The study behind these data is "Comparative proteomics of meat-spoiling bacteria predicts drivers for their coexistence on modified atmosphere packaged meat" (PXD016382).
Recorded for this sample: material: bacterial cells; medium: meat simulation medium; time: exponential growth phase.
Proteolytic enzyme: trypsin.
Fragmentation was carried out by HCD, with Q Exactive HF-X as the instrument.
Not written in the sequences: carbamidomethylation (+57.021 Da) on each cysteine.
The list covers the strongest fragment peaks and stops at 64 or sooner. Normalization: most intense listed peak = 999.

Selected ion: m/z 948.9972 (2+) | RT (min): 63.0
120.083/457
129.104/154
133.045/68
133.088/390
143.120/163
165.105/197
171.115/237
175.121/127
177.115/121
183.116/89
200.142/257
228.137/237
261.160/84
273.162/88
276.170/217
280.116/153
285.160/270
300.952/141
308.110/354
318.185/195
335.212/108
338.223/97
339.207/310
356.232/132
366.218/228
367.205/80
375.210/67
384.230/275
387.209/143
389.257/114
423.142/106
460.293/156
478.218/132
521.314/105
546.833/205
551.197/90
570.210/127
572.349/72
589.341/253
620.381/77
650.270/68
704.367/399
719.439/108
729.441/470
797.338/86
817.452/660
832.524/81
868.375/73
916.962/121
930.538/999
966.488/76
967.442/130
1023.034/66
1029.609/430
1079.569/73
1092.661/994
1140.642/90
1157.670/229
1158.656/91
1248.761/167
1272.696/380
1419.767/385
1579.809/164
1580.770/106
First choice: AVFCFDQVILDEAITR
Confidence: 0.99
Other possibilities: none in contention
Elemental formula: C85H133N21O26S
Monoisotopic mass: 1895.9451 Da
Mass error: +18.3 ppm
Explained intensity: 55%
Bonds covered: 14 of 15
Stretches of unproven order: A1-V2
Annotation: 120.083 F immonium, 133.045 C(cam) immonium, 143.120 a2, 171.115 b2, 175.121 y1, 200.142 internal QV-CO, 228.137 internal QV, 276.170 y2, 280.116 internal FC-CO, 308.110 internal FC, 318.185 b3, 389.257 y3, 423.142 internal CFD, 460.293 y4, 478.218 b4, 551.197 internal CFDQ, 570.210 internal FCFD, 589.341 y5, 704.367 y6, 817.452 y7, 868.375 b7, 930.538 y8, 967.442 b8, 1029.609 y9, 1140.642 y10-NH3, 1157.670 y10, 1272.696 y11, 1419.767 y12, 1579.809 y13